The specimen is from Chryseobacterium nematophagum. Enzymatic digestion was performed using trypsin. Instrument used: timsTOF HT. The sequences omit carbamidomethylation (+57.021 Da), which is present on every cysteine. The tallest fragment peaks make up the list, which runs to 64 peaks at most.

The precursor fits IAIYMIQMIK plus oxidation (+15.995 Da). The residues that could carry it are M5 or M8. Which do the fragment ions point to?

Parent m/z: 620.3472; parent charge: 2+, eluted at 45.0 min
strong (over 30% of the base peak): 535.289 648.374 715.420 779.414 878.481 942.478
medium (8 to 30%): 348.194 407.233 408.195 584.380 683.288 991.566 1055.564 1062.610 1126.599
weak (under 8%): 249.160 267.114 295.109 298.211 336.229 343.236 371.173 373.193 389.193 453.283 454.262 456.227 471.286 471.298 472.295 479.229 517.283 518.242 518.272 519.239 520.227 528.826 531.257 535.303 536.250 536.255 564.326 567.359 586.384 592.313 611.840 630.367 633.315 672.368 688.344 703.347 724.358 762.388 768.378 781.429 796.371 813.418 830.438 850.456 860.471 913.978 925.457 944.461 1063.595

The observation of y3 at 407.233, y4 at 535.289 and y5 at 648.374 is consistent with M8 and inconsistent with M5. The site turns out to be M8: IAIYMIQM(+15.99)IK.

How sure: 0.99
Marked peaks: 407.233 (y3), 535.289 (y4), 648.374 (y5), 779.414 (y6), 942.478 (y7), 1055.564 (y8), 1126.599 (y9), 298.211 (b3), 592.313 (b5), 343.236 (y3-CH4SO), 517.283 (y4-H2O), 584.380 (y5-CH4SO), 715.420 (y6-CH4SO), 762.388 (y6-NH3), 878.481 (y7-CH4SO), 925.457 (y7-NH3), 991.566 (y8-CH4SO), 611.840 (parent-NH3^2), 267.114 (int(YM-CO)), 295.109 (int(YM)), 348.194 (int(AIY)), 373.193 (int(MIQ)), 408.195 (int(IYM)), 479.229 (int(AIYM)), 520.227 (int(MIQM(+15.99))), 536.255 (int(YMIQ))